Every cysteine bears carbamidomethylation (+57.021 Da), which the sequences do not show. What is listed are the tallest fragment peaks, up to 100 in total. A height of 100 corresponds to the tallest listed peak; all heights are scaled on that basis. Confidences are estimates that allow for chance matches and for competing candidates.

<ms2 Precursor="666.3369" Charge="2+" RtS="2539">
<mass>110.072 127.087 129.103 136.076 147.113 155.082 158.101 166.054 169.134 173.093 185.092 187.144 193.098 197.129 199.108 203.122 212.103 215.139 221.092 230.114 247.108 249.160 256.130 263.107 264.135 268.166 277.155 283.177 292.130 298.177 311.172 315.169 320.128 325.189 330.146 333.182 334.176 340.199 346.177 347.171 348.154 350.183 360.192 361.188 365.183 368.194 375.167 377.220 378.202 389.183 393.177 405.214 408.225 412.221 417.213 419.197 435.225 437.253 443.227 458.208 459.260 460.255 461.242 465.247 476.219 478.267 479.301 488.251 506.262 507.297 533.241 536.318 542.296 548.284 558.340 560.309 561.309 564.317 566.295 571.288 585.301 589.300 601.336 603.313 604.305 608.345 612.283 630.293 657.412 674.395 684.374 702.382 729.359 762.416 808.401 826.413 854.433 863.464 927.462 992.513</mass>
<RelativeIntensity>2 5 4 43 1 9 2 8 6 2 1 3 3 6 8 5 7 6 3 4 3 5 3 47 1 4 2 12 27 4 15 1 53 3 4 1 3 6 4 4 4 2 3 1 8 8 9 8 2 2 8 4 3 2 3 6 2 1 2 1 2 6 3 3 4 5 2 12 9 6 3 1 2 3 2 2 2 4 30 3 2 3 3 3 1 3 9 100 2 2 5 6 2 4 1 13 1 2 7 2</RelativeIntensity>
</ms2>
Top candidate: AGYITPVPGGVGPM(ox) (firm)
Calculated mass: 1330.6591 Da
Share of listed intensity explained: 76%
Cleavages seen: 11 of 13
From protein: Bifunctional methylenetetrahydrofolate dehydrogenase/cyclohydrolase, mitochondrial (MTHFD2, P13995)
Protein positions: 302-315
Protein's organism: Homo sapiens
Order taken from the database: A1-Y3
Marked peaks: PG-CO internal at 127.087; imm(Y) at 136.076; PG internal at 155.082; y1+ at 166.054; PV-CO internal at 169.134; IT-CO internal at 187.144; GY-CO internal at 193.098; PV internal at 197.129; y2-CH4SO+ at 199.108; PGG internal at 212.103; IT internal at 215.139; GY internal at 221.092; YI-CO internal at 249.160; y3-CH4SO+ at 256.130; y2+ at 263.107; a3+ at 264.135; YI internal at 277.155; b3+ at 292.130; TPV internal at 298.177; VPGG internal at 311.172; y3+ at 320.128; GYI internal at 334.176; YIT-H2O internal at 360.192; PGGVG internal at 368.194; a4+ at 377.220; YIT internal at 378.202; b4+ at 405.214; PVPGG internal at 408.225; y5-CH4SO+ at 412.221; y4+ at 419.197; GYIT internal at 435.225; PGGVGP internal at 465.247; y5+ at 476.219; a5+ at 478.267; b5-H2O+ at 488.251; b5+ at 506.262; PVPGGV internal at 507.297; y6+ at 533.241; y7-CH4SO+ at 566.295; b6-H2O+ at 585.301; b6+ at 603.313; y7+ at 630.293; b7-H2O+ at 684.374; b7+ at 702.382; y8+ at 729.359; y9-CH4SO+ at 762.416; y9+ at 826.413; y10-CH4SO+ at 863.464; y10+ at 927.462

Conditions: The sample derives from Homo sapiens. Fragmentation was carried out by HCD.